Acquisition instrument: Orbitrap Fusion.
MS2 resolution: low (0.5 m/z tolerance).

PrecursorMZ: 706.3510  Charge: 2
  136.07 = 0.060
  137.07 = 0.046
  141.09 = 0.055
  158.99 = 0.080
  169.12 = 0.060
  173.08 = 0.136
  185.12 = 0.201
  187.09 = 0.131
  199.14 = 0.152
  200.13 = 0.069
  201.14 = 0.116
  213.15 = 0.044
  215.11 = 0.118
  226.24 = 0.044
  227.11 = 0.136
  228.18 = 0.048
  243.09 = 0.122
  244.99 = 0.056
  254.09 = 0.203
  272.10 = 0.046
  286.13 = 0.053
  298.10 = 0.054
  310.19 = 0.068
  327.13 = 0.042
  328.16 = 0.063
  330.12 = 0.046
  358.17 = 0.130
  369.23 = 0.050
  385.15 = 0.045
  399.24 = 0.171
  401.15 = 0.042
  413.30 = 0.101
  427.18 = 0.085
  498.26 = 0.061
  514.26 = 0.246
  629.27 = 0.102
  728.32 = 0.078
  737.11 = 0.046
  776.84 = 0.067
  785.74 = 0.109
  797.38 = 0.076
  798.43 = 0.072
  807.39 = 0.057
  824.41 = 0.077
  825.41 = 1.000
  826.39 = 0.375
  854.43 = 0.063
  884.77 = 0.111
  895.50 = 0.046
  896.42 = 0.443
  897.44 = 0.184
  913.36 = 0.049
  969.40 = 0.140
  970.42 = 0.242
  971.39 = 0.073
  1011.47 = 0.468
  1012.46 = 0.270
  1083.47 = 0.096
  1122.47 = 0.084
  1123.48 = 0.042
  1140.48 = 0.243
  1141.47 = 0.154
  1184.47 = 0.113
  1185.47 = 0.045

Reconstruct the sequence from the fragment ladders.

The uncharged mass of the precursor at m/z 706.3510 (2+) is 1410.687 Da.

Start at 19.018 (water plus a proton) and follow the y series from the C-terminus:
y? 185.12: +166.10 = an open gap
y? 286.13: +101.01 = T
y? 399.24: +113.11 = L/I
y? 514.26: +115.02 = D
y? 629.27: +115.01 = D
y? 728.32: +99.05 = V
y? 825.41: +97.09 = P
y? 896.42: +71.01 = A
y? 1011.47: +115.05 = D
y? 1140.48: +129.01 = E
The gap from the last y ion to the whole peptide (MH+) is 271.21, which corresponds to a gap that fits D + R (order open)

b ions: N-terminus first, starting mass one proton (1.007):
b2 158.99: +157.98 = a gap that fits A + S, or G + T (order open)
b3 272.10: +113.11 = L/I
b4 401.15: +129.05 = E

Result: [157.98 Da]LEDAPVDDLT[166.10 Da], incomplete where a mass is shown. I and L are not distinguished.

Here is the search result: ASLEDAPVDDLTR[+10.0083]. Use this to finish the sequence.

AS accounts for the 157.98 gap (calc. 158.069).
R[+10.0083] accounts for the 166.10 gap (calc. 166.109).
The peptide's calculated mass is 1410.687 Da.

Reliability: very high, 99%
Assigned peaks: 825.41 is y7, 1011.47 is y9, 896.42 is y8, 826.39 is y7 13C, 1012.46 is y9 13C, 514.26 is y4, 1140.48 is y10, 254.09 is b3-H2O, 185.12 is y1, 897.44 is y8 13C, 399.24 is y3, 1141.47 is y10 13C, 629.27 is y5, 413.30 is y7^2+, 1122.47 is y10-H2O, 158.99 is b2, 728.32 is y6, 498.26 is b5-H2O, 807.39 is y7-H2O, 141.09 is b2-H2O, 286.13 is y2, 272.10 is b3, 401.15 is b4